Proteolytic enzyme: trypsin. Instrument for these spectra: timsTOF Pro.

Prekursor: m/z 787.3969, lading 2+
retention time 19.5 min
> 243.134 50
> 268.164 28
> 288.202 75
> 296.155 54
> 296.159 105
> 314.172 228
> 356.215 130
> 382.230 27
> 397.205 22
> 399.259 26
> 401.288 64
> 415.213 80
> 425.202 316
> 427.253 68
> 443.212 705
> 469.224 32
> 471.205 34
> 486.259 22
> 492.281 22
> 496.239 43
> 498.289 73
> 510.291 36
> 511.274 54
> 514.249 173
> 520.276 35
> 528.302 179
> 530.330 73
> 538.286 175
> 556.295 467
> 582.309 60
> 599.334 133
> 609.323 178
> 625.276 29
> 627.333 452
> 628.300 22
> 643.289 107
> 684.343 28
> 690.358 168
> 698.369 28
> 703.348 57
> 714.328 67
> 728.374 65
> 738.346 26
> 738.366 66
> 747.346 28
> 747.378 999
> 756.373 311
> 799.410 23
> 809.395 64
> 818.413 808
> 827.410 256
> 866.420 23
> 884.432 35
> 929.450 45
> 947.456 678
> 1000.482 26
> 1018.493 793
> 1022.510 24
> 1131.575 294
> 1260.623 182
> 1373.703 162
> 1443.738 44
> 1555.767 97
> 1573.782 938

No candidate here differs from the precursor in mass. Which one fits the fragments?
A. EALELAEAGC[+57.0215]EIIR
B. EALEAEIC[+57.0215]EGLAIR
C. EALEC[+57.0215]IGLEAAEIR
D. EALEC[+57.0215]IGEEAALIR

A: EALELAEAGC[+57.0215]EIIR. Count the b and y ions that match: 18 for A, 10 for B, 6 for C and 7 for D.

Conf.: 0.99
Matched peaks:
LE internal: 243.134
y2: 288.202
b3-H2O: 296.159
b3: 314.172
LEL internal: 356.215
y3: 401.288
b4-H2O: 425.202
ALEL internal: 427.253
b4: 443.212
a5: 528.302
y4: 530.330
b5-H2O: 538.286
b5: 556.295
a6: 599.334
b6-H2O: 609.323
b6: 627.333
y5: 690.358
a7: 728.374
b7-H2O: 738.366
y6: 747.378
b7: 756.373
b8-H2O: 809.395
y7: 818.413
b8: 827.410
b9-H2O: 866.420
b9: 884.432
y8-H2O: 929.450
y8: 947.456
y9-H2O: 1000.482
y9: 1018.493
y10: 1131.575
y11: 1260.623
y12: 1373.703
p: 1573.782